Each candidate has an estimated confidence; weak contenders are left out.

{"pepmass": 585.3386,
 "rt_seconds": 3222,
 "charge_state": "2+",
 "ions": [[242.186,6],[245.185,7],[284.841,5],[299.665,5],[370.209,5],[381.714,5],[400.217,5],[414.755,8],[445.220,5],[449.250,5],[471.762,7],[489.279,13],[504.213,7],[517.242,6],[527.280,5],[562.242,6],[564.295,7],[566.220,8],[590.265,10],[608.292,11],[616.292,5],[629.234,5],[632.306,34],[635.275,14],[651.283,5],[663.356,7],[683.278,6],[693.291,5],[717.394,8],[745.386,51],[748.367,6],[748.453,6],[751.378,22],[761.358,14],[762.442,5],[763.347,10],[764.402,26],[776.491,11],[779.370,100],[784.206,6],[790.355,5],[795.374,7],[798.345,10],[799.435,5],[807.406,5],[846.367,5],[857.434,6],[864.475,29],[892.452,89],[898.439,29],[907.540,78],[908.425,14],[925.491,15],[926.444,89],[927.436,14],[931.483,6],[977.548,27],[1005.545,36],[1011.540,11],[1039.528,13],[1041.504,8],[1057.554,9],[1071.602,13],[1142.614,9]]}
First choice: VYMIRVYLL
Posterior probability: 0.99
Share of listed intensity explained: 18%
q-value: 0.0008
Order taken from the database: V1-Y2, I4-R5
Peak assignments: y2 = 245.19, b6 2+ = 381.71, y8-NH3 2+ = 527.28, b5 = 663.36, b6-NH3 = 745.39, b6 = 762.44, y6 = 776.49, y7 = 907.54, b7 = 925.49
Another precursor seems to contribute: KYPENFFLL (2+, m/z 585.81): b5 = 632.31, b6 = 779.37, b7 = 926.44, b8 = 1039.53

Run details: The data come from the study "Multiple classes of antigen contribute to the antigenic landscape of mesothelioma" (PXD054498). Sample source (organism): Homo sapiens. Sample details: material: pleural effusion cells; clinical group: epithelioid malignant pleural mesothelioma; extract: HLA class I peptides (W6/32 immunoprecipitation). Was there a digestion step? No, the peptides were measured without protease treatment. Analysis was carried out on Bruker Daltonics timsTOF series.